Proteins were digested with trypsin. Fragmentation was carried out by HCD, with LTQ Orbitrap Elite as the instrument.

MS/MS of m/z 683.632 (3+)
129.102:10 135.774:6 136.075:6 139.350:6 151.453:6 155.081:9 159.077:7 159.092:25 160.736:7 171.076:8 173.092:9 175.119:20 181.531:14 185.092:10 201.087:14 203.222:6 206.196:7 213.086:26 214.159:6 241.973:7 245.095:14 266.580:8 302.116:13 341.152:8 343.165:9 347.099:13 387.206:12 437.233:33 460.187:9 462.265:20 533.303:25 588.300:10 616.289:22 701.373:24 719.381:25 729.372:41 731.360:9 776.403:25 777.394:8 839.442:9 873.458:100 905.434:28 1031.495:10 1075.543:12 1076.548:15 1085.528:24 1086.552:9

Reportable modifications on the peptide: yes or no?
Yes, the peptide is modified: carbamidomethylation on C4 and carbamidomethylation on C7.

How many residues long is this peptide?
Residue count: 19.

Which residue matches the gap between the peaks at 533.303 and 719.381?
Spacing 186.078 -> tryptophan (W), residue mass 186.079.

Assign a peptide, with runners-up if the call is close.
AEVC(cam)ADC(cam)SAPDPGWASISR
Estimated confidence: 99%

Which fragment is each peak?
155.081 -> int PG; 159.077 -> int SA; 159.092 -> immonium W; 173.092 -> a2; 175.119 -> y1; 185.092 -> int PD-CO; 201.087 -> b2; 213.086 -> int PD; 347.099 -> int C(cam)AD; 437.233 -> y8^2+; 460.187 -> b4; 462.265 -> y4; 533.303 -> y5; 701.373 -> y6-H2O; 719.381 -> y6; 776.403 -> y7; 873.458 -> y8; 1085.528 -> y10

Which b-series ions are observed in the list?
b2 and b4.

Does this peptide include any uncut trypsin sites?
None.

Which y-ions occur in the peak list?
y1, y4, y5, y6, y7, y8 and y10.